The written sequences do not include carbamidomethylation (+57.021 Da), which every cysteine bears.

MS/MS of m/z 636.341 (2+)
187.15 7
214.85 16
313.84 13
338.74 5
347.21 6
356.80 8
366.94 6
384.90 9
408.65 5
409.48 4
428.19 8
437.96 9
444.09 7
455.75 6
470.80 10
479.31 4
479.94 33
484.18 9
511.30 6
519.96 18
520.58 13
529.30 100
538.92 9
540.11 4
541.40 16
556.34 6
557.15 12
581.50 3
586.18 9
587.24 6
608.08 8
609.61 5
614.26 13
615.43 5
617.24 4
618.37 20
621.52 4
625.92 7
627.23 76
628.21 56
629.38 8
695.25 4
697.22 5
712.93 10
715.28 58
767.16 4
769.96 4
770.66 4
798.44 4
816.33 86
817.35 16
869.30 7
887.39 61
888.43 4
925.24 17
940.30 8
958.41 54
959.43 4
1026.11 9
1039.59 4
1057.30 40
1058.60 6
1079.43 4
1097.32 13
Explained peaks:
y3 +TAR: 347.21
y4 +H: 484.18
y5 +G: 541.40
y7 +SS: 715.28
y8 +T: 816.33
y8 2+: 408.65
y9 +A: 887.39
y9 2+: 444.09
y10 +A: 958.41
y10 2+: 479.94
y11 +V: 1057.30
y11 2+: 529.30
y12 2+ +I: 586.18
b2 +TI: 214.85
b4 +VA: 384.90
b6 +AT: 557.15
b10: 925.24
b12 +TA: 1097.32
y7-H2O: 697.22
y8-H2O: 798.44
y9-H2O: 869.30
y10-H2O: 940.30
y10-H2O 2+: 470.80
b12-H2O: 1079.43
a2: 187.15
a5: 428.19
precursor-H2O 2+: 627.23
y8 13C: 817.35
y9 13C: 888.43
y10 13C: 959.43
ID: TIVAATSSGHTAR
Chance of being right: 0.99
Modifications: none | Formula: C52H90N18O19 | Calculated mass: 1270.6630 Da | Explained intensity: 70% | Species: Trichococcus patagoniensis | Order taken from the database: T11-A12

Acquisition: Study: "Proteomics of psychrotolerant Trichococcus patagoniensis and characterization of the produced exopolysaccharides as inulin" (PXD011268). The analysed material came from Trichococcus patagoniensis. The study examines cold adaptation in the psychrotolerant bacterium Trichococcus patagoniensis, which grows best at 30 °C but can grow below 0 °C and produces exopolysaccharide in the cold. Proteomes of cells grown at 0 °C and 30 °C were compared in quadruplicate cultures. Each sample was split into 4 gel slices, and the exopolysaccharide was characterised. Recorded for this sample: strain: DSM 18806T; material: cells; treatment: growth at 30 °C; extract: French press lysate, in-gel tryptic digest; fraction: gel slice b. Cleaved with trypsin. The measurements used LTQ Orbitrap as the mass spectrometer and CID for fragmentation. Fragments were measured at unit resolution, so match them within 0.5 m/z.